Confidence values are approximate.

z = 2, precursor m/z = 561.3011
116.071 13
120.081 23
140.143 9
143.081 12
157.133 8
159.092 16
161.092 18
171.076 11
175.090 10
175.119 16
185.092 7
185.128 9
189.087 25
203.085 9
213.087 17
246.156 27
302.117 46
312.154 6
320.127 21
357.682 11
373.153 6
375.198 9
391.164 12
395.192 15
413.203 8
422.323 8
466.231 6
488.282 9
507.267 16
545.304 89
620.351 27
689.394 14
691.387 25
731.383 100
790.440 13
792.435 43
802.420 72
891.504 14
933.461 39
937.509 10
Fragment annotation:
* 120.081 = immonium F
* 175.119 = y1+
* 213.087 = b2-H2O+
* 312.154 = b3-H2O+
* 413.203 = b4-H2O+
* 507.267 = y4+
* 620.351 = y5+
* 691.387 = y6+
* 792.435 = y7+
* 891.504 = y8+
Sequences that fit:
#1 ETVTALNAFR, 0.99
PTMs: none; Elemental formula: C49H80N14O16; Error: -0.0 ppm; Bond coverage: 6 of 9; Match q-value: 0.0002; Protein: ATP synthase subunit d, mitochondrial (A0A0F7SM68); Location: 23-32; Taxon: Phaffia rhodozyma; Precursor neutral mass: 1120.588 Da; Order taken from the database: E1-T2, N7-F9

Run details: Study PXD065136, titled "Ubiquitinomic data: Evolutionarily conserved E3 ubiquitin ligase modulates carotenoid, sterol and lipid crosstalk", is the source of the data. Taxonomy: Phaffia rhodozyma. The sample: strain: CBS 6938; genotype: wild type; material: cells; time: 12 h culture; extract: K-ε-GG ubiquitin remnant peptide enrichment. The protease used was trypsin. MS2 spectra: HCD, acquired on Q Exactive HF-X.